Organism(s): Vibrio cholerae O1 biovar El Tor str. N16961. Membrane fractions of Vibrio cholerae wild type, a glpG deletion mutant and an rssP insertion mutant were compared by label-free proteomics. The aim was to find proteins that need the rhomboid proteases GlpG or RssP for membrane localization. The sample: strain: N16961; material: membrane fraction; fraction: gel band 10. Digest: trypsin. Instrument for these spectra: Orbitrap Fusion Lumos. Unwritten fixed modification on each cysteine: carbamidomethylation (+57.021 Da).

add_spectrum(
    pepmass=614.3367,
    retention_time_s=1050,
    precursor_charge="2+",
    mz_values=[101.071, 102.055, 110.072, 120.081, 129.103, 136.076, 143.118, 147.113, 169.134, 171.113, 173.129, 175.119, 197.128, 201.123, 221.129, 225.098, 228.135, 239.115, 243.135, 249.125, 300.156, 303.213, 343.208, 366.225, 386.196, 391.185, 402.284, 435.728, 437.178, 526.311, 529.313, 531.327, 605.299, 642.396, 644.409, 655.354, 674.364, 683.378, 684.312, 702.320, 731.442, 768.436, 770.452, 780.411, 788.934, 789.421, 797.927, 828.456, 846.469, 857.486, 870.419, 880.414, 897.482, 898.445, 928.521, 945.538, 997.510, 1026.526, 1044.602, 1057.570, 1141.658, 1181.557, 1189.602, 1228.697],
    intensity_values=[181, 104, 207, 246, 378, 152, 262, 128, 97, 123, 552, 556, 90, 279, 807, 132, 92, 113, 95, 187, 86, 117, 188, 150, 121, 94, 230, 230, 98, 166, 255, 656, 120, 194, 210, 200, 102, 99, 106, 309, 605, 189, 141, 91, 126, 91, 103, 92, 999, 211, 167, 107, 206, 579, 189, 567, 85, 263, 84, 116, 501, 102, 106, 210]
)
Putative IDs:
1. GIEASQLSVPAR (99%)
PTMs: none
Molecular formula: C52H90N16O18
Calculated mass: 1226.6619 Da
Taxon: Vibrio cholerae
Precursor neutral mass: 1226.659 Da
Order not shown by the fragments: G1-I2, S8-V9, P10-A11
Peak identities:
* 101.071 = Q immonium
* 102.055 = E immonium
* 143.118 = a2
* 171.113 = b2
* 175.119 = y1
* 300.156 = b3
* 343.208 = y3
* 529.313 = y5
* 642.396 = y6
* 770.452 = y7
* 857.486 = y8
* 928.521 = y9
* 1057.570 = y10
Another precursor seems to contribute: TFQTHSPVVDSIEVKR/3 at m/z 614.99, with b2 249.125, y2 303.213, y3 402.284, y4 531.327, y5 644.409, b6 702.320, y6 731.442, y7 846.469, b8 898.445, y8 945.538, b9 997.510, y9 1044.602, y10 1141.658, y11 1228.697